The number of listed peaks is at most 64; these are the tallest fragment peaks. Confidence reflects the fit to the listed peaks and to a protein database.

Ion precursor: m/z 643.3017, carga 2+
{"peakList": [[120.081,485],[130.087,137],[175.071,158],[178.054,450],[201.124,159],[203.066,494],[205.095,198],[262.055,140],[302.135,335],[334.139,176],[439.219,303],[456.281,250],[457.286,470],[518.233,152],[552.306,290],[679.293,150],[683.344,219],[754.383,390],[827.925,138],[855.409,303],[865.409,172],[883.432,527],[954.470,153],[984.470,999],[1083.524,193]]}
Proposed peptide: SDVTEAMLYEK (prob. 99%)
Monoisotopic mass: 1284.5908 Da
Precursor mass error: -1.5 ppm
Backbone bonds with an ion: 7 of 10
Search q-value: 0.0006
Protein's organism: Homo sapiens
Precursor neutral mass: 1284.589 Da
Fragment ions: y8 = 984.470, y7 = 883.432, b2 = 203.066, y6 = 754.383, b3 = 302.135, y3 = 439.219, y4 = 552.306, y5 = 683.344, y7-H2O = 865.409, internal VT = 201.124, a2 = 175.071, y1-NH3 = 130.087

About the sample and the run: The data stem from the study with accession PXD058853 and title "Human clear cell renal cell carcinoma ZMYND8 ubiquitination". The specimen is from Homo sapiens. Recorded for this sample: strain: HEK293T; material: cell lysate immunoprecipitate; genotype: overexpression of tagged ZMYND8, ubiquitin and SPOP. The digesting enzyme was trypsin. What were the spectra measured on? LTQ Orbitrap Elite. Note that fragments of known charge are reported as if singly charged.